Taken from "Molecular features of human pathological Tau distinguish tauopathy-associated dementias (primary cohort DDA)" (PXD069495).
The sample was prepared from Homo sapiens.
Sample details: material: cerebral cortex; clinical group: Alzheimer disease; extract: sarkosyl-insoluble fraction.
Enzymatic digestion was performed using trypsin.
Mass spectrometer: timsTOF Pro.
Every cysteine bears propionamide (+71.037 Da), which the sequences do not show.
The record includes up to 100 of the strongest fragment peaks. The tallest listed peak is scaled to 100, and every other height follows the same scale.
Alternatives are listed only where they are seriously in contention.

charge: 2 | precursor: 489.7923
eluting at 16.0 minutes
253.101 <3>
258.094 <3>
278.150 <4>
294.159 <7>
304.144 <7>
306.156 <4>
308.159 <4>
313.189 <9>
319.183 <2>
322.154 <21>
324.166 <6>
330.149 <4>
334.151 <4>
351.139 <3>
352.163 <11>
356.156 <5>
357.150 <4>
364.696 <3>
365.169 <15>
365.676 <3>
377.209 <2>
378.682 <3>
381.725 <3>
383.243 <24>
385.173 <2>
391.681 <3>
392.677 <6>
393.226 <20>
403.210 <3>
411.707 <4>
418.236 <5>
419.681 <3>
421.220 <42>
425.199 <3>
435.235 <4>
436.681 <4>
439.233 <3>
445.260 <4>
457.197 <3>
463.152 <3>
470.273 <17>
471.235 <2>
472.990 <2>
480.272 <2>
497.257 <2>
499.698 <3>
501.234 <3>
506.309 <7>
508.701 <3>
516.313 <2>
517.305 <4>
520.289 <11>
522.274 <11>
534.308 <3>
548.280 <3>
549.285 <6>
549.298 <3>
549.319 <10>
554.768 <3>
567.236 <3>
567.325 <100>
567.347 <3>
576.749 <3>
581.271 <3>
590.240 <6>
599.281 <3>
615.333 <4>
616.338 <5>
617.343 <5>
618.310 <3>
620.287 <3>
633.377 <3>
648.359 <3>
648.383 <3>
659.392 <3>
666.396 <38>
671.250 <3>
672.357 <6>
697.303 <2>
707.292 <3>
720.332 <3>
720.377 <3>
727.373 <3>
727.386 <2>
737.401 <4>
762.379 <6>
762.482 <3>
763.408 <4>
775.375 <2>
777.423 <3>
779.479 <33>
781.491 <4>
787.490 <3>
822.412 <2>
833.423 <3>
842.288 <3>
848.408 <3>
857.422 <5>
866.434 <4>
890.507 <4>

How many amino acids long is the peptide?
Residues: 9.

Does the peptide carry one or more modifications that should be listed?
The answer is no.

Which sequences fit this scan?
AQLVPSHVK
Est. probability: 0.99
Alternatives: none

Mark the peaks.
383.243 is y3 | 470.273 is y4 | 567.325 is y5 | 666.396 is y6 | 779.479 is y7 | 313.189 is b3 | 549.319 is y5-H2O | 648.383 is y6-H2O | 381.725 is y7-NH3++ | 890.507 is y8-NH3 | 445.260 is y8-H2O++ | 304.144 is internal PSH-H2O | 306.156 is internal SHV-H2O | 322.154 is internal PSH | 324.166 is internal SHV | 421.220 is internal VPSH